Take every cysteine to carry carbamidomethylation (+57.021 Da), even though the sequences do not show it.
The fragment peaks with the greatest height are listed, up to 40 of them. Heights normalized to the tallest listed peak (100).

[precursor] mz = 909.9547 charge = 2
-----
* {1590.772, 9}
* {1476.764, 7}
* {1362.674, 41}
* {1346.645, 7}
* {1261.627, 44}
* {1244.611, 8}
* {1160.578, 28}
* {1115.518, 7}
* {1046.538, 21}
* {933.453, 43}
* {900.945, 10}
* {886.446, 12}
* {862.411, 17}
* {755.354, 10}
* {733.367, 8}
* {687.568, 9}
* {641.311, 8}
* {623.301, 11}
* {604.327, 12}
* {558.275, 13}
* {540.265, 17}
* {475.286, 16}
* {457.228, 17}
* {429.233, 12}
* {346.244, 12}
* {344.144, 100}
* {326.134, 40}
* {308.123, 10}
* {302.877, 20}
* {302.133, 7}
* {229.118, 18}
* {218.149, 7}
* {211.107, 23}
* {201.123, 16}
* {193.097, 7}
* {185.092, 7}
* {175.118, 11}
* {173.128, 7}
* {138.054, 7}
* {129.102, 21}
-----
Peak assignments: 218.149 [y(2)], 346.244 [y(3)], 475.286 [y(4)], 604.327 [y(5)], 733.367 [y(6)], 862.411 [y(7)], 933.453 [y(8)], 1046.538 [y(9)], 1160.578 [y(10)], 1261.627 [y(11)], 1362.674 [y(12)], 1590.772 [y(14)], 229.118 [b(2)], 344.144 [b(3)], 457.228 [b(4)], 558.275 [b(5)], 886.446 [b(8)], 129.102 [y(1)-H2O], 1244.611 [y(11)-NH3], 211.107 [b(2)-H2O], 326.134 [b(3)-H2O], 540.265 [b(5)-H2O], 641.311 [b(6)-H2O], 755.354 [b(7)-H2O], 201.123 [a(2)], 429.233 [a(4)], 900.945 [precursor-H2O++]
Peptide candidates: {"(+42.01)-VSDLTTNLAEEEEKAK": "85%", "other": "15%"}
Chemical formula: C76H127N19O32 | Intensity explained: 83% | Bonds covered: 13 of 15 | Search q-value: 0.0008 | Protein match: Myosin-11 (Myh11, O08638) | Neutral mass: 1817.895 Da

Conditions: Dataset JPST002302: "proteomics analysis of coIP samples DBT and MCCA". Derived from Mus musculus. The protein sample was treated with trypsin for digestion. Instrument and fragmentation method: Q Exactive, HCD.